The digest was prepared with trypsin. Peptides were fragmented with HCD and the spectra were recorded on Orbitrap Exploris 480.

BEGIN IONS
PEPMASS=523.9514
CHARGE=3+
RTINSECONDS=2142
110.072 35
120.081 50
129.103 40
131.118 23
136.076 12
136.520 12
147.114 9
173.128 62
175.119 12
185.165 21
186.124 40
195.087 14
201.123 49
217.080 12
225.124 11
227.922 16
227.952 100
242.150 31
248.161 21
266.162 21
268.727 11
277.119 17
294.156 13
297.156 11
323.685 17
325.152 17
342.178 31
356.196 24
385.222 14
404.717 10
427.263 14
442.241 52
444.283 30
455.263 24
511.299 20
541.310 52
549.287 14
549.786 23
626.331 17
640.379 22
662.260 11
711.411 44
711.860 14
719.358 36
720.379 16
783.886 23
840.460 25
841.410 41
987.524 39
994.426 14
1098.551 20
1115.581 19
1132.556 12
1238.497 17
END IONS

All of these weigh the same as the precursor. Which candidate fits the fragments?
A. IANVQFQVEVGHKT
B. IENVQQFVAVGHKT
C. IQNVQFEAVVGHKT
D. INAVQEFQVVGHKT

C; IQNVQFEAVVGHKT. Matched ions (b and y): 4 for A, 5 for B, 12 for C and 5 for D.

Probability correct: 99%
Fragment annotation: y4 442.241, y5 541.310, imm F 120.081, y7 711.411, b7-H2O 841.410, y9 987.524, imm H 110.072, int QNV 342.178, b2 242.150, y8 840.460, b3 356.196, b4 455.263, y10-NH3^2 549.786, y6 640.379, int HK 266.162, y2 248.161, y10-NH3 1098.551, y10 1115.581, int FE 277.119, y13-NH3^2 720.379, int GH 195.087, y10-H2O^2 549.287, a4 427.263, y3 385.222, int VGH 294.156, b2-NH3 225.124